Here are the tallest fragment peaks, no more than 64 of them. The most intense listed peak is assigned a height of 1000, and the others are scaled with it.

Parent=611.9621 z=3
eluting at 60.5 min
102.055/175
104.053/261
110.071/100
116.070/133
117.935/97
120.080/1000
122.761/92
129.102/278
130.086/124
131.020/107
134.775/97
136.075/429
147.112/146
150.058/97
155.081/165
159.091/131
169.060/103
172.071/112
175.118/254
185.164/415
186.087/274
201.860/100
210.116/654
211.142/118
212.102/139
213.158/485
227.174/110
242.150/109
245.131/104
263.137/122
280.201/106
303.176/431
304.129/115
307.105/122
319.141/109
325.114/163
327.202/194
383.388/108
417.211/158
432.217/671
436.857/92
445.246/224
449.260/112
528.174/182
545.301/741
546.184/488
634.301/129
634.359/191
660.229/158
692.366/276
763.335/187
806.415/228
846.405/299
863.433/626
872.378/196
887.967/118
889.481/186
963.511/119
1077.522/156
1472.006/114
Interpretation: VINPDSMDVGNFIEQR (prob. 99%)
Modifications: none
Calculated monoisotopic mass: 1832.8727 Da
Mass error: -4.5 ppm
Bond coverage: 11 of 15
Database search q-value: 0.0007
Observed mass: 1832.864 Da
Residues whose order the peaks leave open: V1-I2, P4-M7
Fragment ions: 102.055: immonium E, 104.053: immonium M, 120.080: immonium F, 172.071: int(GN), 175.118: y1, 185.164: a2, 212.102: int(NP), 213.158: b2, 303.176: y2, 319.141: int(GNF), 327.202: b3, 432.217: y3, 545.301: y4, 546.184: int(PDSMD), 692.366: y5, 806.415: y6, 846.405: y7-NH3, 863.433: y7, 872.378: b8, 1077.522: y9

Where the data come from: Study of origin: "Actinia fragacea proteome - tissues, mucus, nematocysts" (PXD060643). The biological material was derived from Actinia fragacea. Experimental condition: extract: SDT buffer protein extract, trypsin digest. Enzyme: trypsin. The spectra were recorded on Q Exactive HF.